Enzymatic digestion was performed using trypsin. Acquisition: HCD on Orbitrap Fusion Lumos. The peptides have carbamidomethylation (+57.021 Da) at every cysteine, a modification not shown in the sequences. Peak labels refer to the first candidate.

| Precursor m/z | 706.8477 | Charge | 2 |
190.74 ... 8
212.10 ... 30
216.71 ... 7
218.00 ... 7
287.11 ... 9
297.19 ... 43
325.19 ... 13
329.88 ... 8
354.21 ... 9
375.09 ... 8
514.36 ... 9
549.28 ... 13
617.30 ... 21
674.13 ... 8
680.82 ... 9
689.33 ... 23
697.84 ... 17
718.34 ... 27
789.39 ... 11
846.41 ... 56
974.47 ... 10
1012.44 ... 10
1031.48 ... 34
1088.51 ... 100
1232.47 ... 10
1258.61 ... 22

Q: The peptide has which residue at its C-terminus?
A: Arginine, symbol R.

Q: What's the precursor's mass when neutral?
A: A neutral mass of 1411.681 Da follows from (m/z − 1.00728) × 2.

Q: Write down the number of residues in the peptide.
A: Residues: 16.

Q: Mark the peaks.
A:
- 617.30: y6
- 718.34: y7
- 789.39: y8
- 846.41: y9
- 974.47: y10
- 1031.48: y11
- 1088.51: y12
- 1258.61: y14
- 212.10: b3
- 325.19: b4
- 549.28: b7-H2O
- 297.19: a4
- 697.84: prec-H2O++

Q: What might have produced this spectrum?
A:
1) GPGLGGQGATGGQAER, 0.99

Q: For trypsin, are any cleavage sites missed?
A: Missed sites: 0.

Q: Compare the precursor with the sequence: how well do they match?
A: Theoretical m/z 706.8475; mass error +0.3 ppm.

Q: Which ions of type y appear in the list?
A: y6, y7, y8, y9, y10, y11, y12 and y14.